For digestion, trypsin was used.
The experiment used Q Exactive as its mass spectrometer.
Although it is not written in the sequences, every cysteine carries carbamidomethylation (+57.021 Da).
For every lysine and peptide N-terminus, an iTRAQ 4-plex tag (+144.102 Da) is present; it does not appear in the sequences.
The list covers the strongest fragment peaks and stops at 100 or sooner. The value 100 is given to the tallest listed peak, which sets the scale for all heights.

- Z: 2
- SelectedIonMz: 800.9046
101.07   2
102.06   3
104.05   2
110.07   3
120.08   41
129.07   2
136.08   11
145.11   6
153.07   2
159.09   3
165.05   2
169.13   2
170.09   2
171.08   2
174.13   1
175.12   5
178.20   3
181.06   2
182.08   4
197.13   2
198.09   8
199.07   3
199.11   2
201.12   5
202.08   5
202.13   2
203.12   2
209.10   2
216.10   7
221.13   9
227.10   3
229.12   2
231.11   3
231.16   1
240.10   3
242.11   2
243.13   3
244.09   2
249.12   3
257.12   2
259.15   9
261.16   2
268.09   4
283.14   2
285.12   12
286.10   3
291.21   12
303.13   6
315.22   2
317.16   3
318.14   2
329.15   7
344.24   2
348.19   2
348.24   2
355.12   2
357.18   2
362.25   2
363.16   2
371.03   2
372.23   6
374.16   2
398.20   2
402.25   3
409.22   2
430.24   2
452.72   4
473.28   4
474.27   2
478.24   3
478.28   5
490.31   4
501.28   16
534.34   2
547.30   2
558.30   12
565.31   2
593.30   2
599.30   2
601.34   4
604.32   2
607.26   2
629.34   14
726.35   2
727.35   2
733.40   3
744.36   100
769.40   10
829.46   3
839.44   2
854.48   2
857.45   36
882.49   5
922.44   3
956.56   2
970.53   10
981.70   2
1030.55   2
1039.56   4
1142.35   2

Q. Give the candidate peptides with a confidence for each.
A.
1. NLEGADILSNTFY (99%)

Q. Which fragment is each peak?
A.
* 101.07 = int. GA-CO
* 102.06 = imm(E)
* 120.08 = imm(F)
* 129.07 = int. GA
* 136.08 = imm(Y)
* 145.11 = cleaved tag
* 182.08 = y1
* 198.09 = int. NT-H2O
* 201.12 = int. LS
* 202.08 = int. SN
* 216.10 = int. NT
* 221.13 = int. TF-CO
* 229.12 = int. DI
* 231.11 = int. TF-H2O
* 231.16 = a1
* 243.13 = int. LE
* 244.09 = int. GAD
* 249.12 = int. TF
* 259.15 = b1
* 285.12 = int. SNT-H2O
* 303.13 = int. SNT
* 329.15 = y2
* 344.24 = a2
* 357.18 = int. GADI
* 363.16 = int. NTF
* 372.23 = b2
* 473.28 = a3
* 501.28 = b3
* 558.30 = b4
* 601.34 = a5
* 629.34 = b5
* 726.35 = b6-H2O
* 744.36 = b6
* 829.46 = a7
* 839.44 = b7-H2O
* 857.45 = b7
* 970.53 = b8
* 1039.56 = b9-H2O

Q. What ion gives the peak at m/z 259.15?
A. m/z 259.15 is labelled b1, which refers to the first residue (N), charge 1+.

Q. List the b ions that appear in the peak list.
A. b1, b2, b3, b4, b5, b6, b7 and b8.